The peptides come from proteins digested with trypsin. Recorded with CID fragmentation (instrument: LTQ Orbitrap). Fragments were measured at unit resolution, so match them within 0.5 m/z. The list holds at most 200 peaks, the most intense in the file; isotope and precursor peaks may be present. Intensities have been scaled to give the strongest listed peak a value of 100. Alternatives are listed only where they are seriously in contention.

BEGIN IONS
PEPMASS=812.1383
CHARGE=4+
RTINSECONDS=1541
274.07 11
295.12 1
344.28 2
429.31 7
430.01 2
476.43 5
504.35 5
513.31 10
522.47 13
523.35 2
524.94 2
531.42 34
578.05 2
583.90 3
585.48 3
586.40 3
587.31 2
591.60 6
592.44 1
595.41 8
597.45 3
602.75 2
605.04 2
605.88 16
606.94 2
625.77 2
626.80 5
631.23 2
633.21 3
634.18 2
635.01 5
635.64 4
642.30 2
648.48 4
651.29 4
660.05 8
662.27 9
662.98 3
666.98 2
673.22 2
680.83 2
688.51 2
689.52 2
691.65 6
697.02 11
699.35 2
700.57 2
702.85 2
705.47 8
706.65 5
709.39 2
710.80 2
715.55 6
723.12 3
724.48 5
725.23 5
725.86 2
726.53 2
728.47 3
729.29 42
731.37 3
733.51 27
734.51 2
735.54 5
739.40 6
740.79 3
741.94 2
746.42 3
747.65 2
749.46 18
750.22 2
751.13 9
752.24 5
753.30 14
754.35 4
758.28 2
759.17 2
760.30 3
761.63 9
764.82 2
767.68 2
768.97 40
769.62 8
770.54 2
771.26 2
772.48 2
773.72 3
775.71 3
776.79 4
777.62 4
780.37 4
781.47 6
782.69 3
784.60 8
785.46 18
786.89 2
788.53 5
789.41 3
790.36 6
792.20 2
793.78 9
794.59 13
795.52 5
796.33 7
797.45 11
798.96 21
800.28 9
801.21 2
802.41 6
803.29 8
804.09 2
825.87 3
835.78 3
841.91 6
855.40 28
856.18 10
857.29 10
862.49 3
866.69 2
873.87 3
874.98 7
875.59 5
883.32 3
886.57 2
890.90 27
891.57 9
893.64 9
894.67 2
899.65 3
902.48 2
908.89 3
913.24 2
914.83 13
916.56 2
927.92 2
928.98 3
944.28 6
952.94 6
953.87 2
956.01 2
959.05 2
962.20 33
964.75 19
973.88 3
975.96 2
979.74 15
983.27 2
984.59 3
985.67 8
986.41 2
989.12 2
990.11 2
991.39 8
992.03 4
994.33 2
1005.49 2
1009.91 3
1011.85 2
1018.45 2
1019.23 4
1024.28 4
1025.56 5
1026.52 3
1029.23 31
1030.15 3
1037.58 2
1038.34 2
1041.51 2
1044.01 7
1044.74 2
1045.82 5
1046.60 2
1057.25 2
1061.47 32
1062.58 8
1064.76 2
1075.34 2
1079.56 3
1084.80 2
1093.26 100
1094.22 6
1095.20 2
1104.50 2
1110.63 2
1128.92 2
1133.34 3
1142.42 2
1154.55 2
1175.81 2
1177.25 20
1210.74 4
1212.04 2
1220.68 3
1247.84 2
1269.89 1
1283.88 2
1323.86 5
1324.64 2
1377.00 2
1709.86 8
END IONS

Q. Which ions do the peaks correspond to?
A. y2 at 274.07; y4 at 504.35; y14(3+) at 513.31; y10(2+) at 531.42; b10(2+) at 605.88; b11(2+) at 662.27; b6 at 725.23; b18(3+) at 729.29; y13(2+) at 733.51; b12(2+) at 749.46; b19(3+) at 761.63; y14(2+) at 768.97; b20(3+) at 785.46; b14(2+) at 855.40; b15(2+) at 890.90; y8 at 893.64; y8+i at 894.67; b24(3+) at 914.83; y17(2+) at 962.20; b16(2+) at 964.75; b26(3+) at 991.39; b17(2+) at 1029.23; y10 at 1061.47; b9 at 1079.56; b18(2+) at 1093.26; b20(2+) at 1177.25; b14 at 1709.86

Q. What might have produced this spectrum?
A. DVMQNHLLQMLC(pam)LVAM(ox)EKPASTNSDDVR
Match confidence: high
Alternatives: -

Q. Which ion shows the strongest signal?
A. What appears at m/z 1093.26 is b18(2+), namely the first 18 residues (DVMQNHLLQMLCLVAMEK), charge 2+.

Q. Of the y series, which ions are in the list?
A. y2, y4, y8, y10, y13, y14 and y17.

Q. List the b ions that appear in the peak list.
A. b6, b9, b10, b11, b12, b14, b15, b16, b17, b18, b19, b20, b24 and b26.